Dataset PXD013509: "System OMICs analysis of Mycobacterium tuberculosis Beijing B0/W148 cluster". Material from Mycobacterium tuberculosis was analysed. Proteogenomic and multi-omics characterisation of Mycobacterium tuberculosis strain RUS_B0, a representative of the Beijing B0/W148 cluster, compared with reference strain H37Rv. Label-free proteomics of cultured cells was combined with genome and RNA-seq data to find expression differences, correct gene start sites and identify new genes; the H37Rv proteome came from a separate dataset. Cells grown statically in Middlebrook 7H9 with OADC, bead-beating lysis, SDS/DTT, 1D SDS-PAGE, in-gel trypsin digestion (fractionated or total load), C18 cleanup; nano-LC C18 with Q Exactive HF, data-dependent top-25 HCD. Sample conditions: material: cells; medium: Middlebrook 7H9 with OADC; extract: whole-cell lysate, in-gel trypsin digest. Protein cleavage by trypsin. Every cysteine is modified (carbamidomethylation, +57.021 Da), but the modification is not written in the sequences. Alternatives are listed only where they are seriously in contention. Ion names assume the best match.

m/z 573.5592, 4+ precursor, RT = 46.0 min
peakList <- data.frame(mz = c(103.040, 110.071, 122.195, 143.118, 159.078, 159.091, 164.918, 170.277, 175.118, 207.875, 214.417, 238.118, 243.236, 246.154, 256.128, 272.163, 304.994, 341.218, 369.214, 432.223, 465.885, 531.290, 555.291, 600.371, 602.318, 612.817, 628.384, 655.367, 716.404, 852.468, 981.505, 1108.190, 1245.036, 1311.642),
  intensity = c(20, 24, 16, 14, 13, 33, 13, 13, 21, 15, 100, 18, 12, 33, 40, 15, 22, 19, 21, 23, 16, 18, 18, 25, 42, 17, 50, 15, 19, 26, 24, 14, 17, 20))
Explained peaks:
175.118 → y1
246.154 → y2
432.223 → y4
531.290 → y5
602.318 → y6
852.468 → y8
981.505 → y9
238.118 → internal PSA-H2O
256.128 → internal PSA
341.218 → internal IAVG
555.291 → internal PSAIW
110.071 → immonium H
159.091 → immonium W
Best match: VPSAIWVVDTNKEHIAVGEAR (prob. 90%)
Formula: C102H163N29O31
Calculated monoisotopic mass: 2290.2070 Da
Bond coverage: 7 of 20
Order taken from the database: V1-K12, H14-I15, G18-E19